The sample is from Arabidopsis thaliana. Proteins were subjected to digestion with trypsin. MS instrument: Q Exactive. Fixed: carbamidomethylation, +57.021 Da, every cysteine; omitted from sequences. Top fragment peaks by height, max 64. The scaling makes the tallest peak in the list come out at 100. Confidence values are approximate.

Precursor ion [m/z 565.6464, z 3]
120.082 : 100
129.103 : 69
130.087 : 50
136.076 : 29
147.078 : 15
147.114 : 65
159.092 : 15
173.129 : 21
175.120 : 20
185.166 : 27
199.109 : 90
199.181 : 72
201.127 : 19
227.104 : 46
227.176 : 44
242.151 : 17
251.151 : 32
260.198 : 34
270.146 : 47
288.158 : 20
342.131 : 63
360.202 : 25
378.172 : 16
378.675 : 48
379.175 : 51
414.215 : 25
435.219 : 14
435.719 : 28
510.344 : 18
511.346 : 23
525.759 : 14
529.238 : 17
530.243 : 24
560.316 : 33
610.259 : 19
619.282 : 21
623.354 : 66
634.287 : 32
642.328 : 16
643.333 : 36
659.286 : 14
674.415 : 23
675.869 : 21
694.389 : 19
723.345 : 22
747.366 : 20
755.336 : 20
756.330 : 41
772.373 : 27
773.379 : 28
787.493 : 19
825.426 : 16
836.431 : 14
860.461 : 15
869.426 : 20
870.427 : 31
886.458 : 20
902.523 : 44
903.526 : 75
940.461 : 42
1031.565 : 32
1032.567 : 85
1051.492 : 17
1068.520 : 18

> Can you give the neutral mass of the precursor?
Evaluating 3 × (m/z − 1.00728) gives 1693.917 Da.

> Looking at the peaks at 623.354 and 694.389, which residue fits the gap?
It works out to 71.035, which fits alanine (A) (residue mass 71.037).

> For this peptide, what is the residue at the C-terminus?
Lysine (K).

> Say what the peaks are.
{"y1 +K": 147.114, "y5": 623.354, "y6 +A": 694.389, "y7 +M": 825.426, "y8 +D": 940.461, "y9 +Q": 1068.520, "b3 +SSI": 288.158, "y1-H2O": 129.103, "y1-NH3": 130.087, "y9-NH3": 1051.492, "y9-H2O²⁺": 525.759, "b3-H2O": 270.146, "a2": 147.078}

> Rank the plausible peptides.
SSILLLQDMAPHLEK, probability 99%